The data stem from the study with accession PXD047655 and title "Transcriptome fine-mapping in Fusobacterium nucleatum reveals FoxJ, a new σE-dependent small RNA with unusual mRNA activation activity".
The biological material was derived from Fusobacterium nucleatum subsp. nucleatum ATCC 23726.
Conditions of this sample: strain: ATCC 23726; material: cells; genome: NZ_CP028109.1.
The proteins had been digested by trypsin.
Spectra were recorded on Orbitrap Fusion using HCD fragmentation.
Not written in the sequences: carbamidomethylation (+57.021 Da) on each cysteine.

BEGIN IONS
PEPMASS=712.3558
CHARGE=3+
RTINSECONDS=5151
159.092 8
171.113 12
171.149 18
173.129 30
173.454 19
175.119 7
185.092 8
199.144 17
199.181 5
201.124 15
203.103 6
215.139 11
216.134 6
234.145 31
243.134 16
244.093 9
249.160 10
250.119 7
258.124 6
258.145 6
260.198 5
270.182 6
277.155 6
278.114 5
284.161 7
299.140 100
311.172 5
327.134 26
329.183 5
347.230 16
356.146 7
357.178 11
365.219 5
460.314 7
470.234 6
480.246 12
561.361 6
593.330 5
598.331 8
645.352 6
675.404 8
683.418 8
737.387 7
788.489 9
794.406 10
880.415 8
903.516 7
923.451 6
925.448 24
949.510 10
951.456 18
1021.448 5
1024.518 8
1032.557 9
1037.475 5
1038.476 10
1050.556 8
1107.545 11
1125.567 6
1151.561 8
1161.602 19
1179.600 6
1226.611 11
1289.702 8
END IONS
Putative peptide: YYLENYKEEDINTLISK, 99%
Mods: none; Precursor error: -0.7 ppm; Matched intensity: 41%; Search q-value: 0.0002; Protein match: Tetratricopeptide repeat protein (HMPREF0397_1322, D5RDN7); Position in protein: 514-530; Protein's organism: Fusobacterium nucleatum; Precursor neutral mass: 2134.046 Da; Order not shown by the fragments: L3-Y6, S16-K17
Ion assignments: y2 = 234.145, y3 = 347.230, y4 = 460.314, y5 = 561.361, y6 = 675.404, y7 = 788.489, y8 = 903.516, y9 = 1032.557, y10 = 1161.602, y11 = 1289.702, y11^2 = 645.352, b2 = 327.134, b15^2 = 951.456, y2-H2O = 216.134, a2 = 299.140, internal-INT-H2O = 311.172, internal-INT = 329.183, internal-LEN = 357.178